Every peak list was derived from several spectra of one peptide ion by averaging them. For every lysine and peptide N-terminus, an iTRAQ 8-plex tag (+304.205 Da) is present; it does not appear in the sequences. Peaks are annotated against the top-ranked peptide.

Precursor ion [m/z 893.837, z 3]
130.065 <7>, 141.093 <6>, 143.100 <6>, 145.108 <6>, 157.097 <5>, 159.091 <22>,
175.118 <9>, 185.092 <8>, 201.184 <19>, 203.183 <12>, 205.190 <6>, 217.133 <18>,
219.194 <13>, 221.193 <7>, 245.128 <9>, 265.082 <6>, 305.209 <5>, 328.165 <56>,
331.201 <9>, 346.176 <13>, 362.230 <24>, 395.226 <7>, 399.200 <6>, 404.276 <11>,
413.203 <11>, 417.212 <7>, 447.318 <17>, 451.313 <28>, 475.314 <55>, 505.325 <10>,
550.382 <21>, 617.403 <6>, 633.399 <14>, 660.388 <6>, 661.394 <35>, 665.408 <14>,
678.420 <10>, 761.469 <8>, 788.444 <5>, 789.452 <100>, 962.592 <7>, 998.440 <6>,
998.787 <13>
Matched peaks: 451.313 = y1+ +K, 550.382 = y2+ +V, 665.408 = y3+ +D, 362.230 = b1+ +G, 475.314 = b2+ +L, 661.394 = b3+ +W, 789.452 = b4+ +Q, 761.469 = y4-NH3+, 447.318 = a2+, 633.399 = a3+, 157.097 = internal PS-CO, 185.092 = internal PS, 217.133 = internal PF-CO, 245.128 = internal PF, 328.165 = internal PFT-H2O, 346.176 = internal PFT, 413.203 = internal PSID, 417.212 = internal PFTA, 159.091 = Imm-W, 305.209 = intact tag
Ranking:
1. GLWQPFTALLGDNPSIDVK, probability 0.90
PTMs: only the fixed ones
Chemical formula: C110[13C]14H195N29[15N]2O34
Calculated monoisotopic mass: 2678.4893 Da
Bonds covered: 7 of 18
Source protein: ATP synthase subunit gamma, mitochondrial (ATPC, Q96250)
Location: 85-103
Organism: Arabidopsis thaliana
Order not fixed by the main ion series: P5-I16

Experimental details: Organism(s): Arabidopsis thaliana. Fragment ions were generated by HCD.